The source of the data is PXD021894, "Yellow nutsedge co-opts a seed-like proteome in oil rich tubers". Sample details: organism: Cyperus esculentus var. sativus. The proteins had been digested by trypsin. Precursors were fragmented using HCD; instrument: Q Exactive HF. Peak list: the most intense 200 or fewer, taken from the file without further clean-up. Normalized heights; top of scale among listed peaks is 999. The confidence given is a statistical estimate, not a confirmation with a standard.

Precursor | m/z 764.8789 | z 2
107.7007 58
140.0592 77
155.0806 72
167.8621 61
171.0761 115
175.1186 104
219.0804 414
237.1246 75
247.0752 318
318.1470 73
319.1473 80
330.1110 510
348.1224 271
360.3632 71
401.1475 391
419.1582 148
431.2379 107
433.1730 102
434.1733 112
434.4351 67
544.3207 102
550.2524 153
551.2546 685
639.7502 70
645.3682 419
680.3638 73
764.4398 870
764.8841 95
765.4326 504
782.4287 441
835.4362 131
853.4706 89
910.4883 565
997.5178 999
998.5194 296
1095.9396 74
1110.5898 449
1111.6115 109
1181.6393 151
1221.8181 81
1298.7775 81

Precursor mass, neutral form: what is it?
It is 1527.743 Da, since (m/z − 1.00728) × 2 gives that value.

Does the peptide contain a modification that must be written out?
No, there is none to report.

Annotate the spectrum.
175.1186 y1, 431.2379 y4, 544.3207 y5, 645.3682 y6, 782.4287 y7, 853.4706 y8, 910.4883 y9, 997.5178 y10, 1110.5898 y11, 1181.6393 y12, 247.0752 b2, 348.1224 b3, 419.1582 b4, 330.1110 b3-H2O, 401.1475 b4-H2O, 219.0804 a2, 764.8841 p^2, 998.5194 y10 isotope

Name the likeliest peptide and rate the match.
DMTALSGAHTLGQAR, probability 0.99

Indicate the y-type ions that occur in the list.
y1, y4, y5, y6, y7, y8, y9, y10, y11 and y12.